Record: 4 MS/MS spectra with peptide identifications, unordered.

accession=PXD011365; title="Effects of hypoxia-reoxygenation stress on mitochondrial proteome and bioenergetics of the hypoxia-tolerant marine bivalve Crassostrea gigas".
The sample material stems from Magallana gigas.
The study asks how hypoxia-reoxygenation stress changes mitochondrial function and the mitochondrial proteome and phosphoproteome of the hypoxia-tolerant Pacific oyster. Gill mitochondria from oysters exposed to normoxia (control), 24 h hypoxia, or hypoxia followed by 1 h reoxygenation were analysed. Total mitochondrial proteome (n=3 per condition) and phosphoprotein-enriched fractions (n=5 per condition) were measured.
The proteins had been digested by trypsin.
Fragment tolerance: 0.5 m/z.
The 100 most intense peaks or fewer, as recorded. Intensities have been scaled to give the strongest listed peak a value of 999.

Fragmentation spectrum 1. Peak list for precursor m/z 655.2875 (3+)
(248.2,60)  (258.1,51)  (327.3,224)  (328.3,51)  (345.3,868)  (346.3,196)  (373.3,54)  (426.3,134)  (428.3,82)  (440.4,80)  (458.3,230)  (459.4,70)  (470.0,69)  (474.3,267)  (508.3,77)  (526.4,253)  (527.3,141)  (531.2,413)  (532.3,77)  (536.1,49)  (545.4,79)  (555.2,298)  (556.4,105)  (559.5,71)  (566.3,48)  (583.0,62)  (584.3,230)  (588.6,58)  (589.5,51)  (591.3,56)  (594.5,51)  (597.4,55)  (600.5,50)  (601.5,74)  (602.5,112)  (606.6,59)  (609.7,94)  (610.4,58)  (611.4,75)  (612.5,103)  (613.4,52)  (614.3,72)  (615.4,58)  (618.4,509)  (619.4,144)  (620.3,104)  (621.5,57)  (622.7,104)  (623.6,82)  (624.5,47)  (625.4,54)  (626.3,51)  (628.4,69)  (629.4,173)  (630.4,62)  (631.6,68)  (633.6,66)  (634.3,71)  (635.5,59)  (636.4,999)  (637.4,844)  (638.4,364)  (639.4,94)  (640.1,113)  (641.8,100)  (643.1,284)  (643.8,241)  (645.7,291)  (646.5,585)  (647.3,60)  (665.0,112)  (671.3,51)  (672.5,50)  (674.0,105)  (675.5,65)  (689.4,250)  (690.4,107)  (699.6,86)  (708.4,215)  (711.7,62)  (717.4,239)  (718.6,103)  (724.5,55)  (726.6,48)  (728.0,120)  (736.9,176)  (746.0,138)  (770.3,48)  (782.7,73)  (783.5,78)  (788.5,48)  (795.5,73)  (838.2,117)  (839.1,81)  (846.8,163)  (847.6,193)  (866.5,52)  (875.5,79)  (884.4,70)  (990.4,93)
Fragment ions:
  474.3 y4+
  531.2 y5+
  618.4 y6+
  689.4 y7+
  345.3 y7++
  990.4 y10+
  258.1 b2+
  788.5 b7+
  674.0 b13++
  717.4 b14++
  746.0 b15++
  838.2 b17++
  629.4 b12-H2O++
  665.0 b13-H2O++
  532.3 y5+ 13C
  619.4 y6+ 13C
  690.4 y7+ 13C
Potential peptides:
#1 EKQDEGTSVDGEASGPSDR, almost certain

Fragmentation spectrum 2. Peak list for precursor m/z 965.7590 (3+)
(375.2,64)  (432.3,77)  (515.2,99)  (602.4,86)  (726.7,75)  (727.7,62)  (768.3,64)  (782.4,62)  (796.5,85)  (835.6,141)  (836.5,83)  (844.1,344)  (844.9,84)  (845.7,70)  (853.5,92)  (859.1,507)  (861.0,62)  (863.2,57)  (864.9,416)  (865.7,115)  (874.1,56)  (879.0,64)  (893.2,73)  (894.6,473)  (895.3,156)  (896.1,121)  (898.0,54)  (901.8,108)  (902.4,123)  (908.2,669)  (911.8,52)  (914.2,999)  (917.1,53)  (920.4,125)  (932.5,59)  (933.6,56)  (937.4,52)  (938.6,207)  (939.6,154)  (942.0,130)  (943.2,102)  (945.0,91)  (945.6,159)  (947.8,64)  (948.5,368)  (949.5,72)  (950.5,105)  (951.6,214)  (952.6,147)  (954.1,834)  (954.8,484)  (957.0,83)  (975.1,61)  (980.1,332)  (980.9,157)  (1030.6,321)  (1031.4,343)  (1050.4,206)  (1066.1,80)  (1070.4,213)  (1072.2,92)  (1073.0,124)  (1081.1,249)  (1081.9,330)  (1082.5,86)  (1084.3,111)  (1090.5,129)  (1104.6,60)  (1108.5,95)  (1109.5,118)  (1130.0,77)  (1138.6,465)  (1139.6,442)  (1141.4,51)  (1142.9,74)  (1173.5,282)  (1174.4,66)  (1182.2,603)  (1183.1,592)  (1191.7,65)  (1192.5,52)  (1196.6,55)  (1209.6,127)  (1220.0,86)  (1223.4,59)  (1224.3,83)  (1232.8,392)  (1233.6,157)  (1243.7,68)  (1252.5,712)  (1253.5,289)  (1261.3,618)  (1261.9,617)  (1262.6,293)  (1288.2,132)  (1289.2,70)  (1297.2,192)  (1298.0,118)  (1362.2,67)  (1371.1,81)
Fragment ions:
  1109.5 y10+
  844.1 y15++
  894.6 y16++
  951.6 y17++
  980.1 y18++
  1030.6 y19++
  1081.1 y20++
  1138.6 y21++
  1182.2 y22++
  1232.8 y23++
  1261.3 y24++
  864.9 y25+++
  375.2 b4+
  432.3 b5+
  937.4 b10+
  1108.5 b12+
  1209.6 b13+
  1081.9 b21++
  1261.9 b24++
  932.5 y9-NH3+
  515.2 b6-H2O+
  1090.5 b12-H2O+
  1192.5 b13-NH3+
Potential peptides:
#1 GVFAGTSDTTGNTPHPMDC(cam)TDM(ox)VIGAAR, highly likely

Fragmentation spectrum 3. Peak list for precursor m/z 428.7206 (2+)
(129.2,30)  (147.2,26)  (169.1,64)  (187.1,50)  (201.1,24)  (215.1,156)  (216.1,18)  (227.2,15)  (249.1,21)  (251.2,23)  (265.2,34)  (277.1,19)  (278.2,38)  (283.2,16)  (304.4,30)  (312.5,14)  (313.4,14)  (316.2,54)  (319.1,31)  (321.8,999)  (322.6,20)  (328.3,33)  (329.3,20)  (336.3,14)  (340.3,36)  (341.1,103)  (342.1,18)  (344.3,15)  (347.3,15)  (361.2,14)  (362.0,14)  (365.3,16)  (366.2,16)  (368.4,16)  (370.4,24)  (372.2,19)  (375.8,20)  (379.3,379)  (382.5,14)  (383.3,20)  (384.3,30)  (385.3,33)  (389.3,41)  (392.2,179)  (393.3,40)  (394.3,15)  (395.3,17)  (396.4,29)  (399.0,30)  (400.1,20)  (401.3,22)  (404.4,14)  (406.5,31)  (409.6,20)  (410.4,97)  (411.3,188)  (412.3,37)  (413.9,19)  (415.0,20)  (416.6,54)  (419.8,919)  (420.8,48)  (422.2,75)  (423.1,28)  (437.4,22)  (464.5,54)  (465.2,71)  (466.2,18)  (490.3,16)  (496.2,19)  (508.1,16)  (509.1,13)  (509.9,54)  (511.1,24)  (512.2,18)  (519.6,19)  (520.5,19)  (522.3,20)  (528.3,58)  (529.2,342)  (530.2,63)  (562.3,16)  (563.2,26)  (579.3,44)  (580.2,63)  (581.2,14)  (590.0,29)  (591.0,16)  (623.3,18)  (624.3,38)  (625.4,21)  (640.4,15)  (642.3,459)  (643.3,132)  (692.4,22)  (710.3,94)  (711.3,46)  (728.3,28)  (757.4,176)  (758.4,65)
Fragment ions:
  147.2 y1+
  278.2 y2+
  392.2 y3+
  529.2 y4+
  642.3 y5+
  321.8 y5++
  757.4 y6+
  379.3 y6++
  215.1 b2+
  328.3 b3+
  465.2 b4+
  579.3 b5+
  710.3 b6+
  187.1 a2+
  419.8 parent-H2O++
  393.3 y3+ 13C
  466.2 b4+ 13C
  530.2 y4+ 13C
  643.3 y5+ 13C
  711.3 b6+ 13C
  758.4 y6+ 13C
Potential peptides:
#1 VDLHNMK, almost certain

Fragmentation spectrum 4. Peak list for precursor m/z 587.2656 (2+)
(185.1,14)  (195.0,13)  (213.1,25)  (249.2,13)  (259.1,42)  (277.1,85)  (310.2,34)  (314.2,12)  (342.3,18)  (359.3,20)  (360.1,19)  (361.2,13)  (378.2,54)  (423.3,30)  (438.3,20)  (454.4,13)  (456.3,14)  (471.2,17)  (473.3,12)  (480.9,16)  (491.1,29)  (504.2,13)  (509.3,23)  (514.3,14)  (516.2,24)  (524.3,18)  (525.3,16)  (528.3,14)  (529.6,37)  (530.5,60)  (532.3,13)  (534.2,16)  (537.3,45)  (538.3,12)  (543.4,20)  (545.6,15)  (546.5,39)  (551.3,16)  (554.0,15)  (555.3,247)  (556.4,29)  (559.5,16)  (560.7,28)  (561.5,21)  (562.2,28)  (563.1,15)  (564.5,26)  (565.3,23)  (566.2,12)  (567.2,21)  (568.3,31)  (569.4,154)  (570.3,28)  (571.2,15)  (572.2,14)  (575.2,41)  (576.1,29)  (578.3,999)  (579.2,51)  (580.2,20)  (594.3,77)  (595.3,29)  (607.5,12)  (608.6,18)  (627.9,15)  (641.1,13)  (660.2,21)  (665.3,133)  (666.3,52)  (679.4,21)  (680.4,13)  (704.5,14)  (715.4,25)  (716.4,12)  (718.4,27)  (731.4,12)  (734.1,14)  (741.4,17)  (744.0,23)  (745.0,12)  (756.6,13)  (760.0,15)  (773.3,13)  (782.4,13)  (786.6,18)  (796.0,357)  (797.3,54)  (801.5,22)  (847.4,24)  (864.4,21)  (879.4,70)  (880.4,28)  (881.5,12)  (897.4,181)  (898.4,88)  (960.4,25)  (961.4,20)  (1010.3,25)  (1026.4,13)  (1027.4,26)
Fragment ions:
  310.2 y2+
  423.3 y3+
  537.3 y4+
  594.3 y5+
  665.3 y6+
  897.4 y8+
  277.1 b2+
  378.2 b3+
  509.3 b4+
  864.4 b8+
  1027.4 b9+
  879.4 y8-H2O+
  259.1 b2-H2O+
  491.1 b4-H2O+
  562.2 b5-H2O+
  847.4 b8-NH3+
  1010.3 b9-NH3+
  578.3 parent-H2O++
  538.3 y4+ 13C
  595.3 y5+ 13C
  666.3 y6+ 13C
  898.4 y8+ 13C
Potential peptides:
#1 M(ox)ETMAGNLYK, almost certain